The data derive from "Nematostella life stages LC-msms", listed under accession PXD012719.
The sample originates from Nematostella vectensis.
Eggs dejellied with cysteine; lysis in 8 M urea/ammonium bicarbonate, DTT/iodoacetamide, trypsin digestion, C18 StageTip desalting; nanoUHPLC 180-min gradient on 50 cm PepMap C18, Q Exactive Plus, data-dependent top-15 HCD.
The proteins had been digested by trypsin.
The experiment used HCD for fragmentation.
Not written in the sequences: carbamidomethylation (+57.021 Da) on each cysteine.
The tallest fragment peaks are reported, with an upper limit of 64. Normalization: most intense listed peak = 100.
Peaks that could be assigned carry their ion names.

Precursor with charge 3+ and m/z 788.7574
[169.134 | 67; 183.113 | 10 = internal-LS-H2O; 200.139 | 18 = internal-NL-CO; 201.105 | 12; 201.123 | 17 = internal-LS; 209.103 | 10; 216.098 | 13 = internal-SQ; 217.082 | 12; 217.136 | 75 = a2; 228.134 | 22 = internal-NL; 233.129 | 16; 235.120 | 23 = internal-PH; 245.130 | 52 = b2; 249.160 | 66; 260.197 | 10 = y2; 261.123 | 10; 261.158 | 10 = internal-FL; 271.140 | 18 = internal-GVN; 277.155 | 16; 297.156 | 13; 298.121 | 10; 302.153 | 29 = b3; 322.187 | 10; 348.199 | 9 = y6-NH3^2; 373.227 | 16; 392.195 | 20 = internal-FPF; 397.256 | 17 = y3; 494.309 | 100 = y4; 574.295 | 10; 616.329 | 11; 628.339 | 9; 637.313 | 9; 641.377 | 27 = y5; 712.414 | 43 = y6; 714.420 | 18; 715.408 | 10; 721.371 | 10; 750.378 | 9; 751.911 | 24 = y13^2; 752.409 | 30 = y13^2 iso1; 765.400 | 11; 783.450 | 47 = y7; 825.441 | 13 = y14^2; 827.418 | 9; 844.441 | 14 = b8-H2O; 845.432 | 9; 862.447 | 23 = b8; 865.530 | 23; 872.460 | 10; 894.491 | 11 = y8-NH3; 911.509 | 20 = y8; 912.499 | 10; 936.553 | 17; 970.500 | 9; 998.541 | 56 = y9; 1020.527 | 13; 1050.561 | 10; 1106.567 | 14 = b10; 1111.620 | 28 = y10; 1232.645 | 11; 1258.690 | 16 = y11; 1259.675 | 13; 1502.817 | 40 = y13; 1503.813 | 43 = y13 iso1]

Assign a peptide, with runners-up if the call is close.
LMGVNLSFPFFLSQAAFPHLK
P(correct): 99%